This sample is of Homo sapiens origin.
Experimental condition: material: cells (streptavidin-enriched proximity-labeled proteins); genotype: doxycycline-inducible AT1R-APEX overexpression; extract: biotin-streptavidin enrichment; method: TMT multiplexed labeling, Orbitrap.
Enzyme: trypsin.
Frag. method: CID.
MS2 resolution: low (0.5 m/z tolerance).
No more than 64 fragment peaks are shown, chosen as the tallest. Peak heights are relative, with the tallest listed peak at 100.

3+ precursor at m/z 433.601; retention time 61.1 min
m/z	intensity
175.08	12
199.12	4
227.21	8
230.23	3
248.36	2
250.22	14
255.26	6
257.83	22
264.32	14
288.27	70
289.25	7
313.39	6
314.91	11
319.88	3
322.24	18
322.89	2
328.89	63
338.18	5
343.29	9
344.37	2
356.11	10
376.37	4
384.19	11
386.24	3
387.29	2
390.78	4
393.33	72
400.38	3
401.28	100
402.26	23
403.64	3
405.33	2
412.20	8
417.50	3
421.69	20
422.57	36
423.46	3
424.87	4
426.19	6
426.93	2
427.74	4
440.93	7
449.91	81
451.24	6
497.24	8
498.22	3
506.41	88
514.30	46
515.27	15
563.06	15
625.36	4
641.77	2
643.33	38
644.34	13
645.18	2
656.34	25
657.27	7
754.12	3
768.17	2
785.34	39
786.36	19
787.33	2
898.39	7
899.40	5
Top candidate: (+229.16)-LSPEELLLR (confidence 0.99)
Elemental formula: C56[13C]4H104N13[15N]O17
Calculated monoisotopic mass: 1297.7808 Da
Share of listed intensity explained: 77%
Bond coverage: 7 of 8
Precursor neutral mass: 1297.781 Da
Order not fixed by the main ion series: S2-P3
What each peak is: 175.08: y1, 257.83: y4^2, 264.32: b3^2, 288.27: y2, 322.24: y5^2, 328.89: b4^2, 343.29: b1, 384.19: y3-NH3 or b5-H2O^2, 393.33: b5^2, 401.28: y3, 412.20: b2-H2O, 449.91: b6^2, 506.41: b7^2, 514.30: y4, 515.27: y4+i, 563.06: b8^2, 625.36: y5-H2O, 643.33: y5, 644.34: y5+i, 656.34: b4, 657.27: b4+i, 785.34: b5, 786.36: b5+i, 898.39: b6, 899.40: b6+i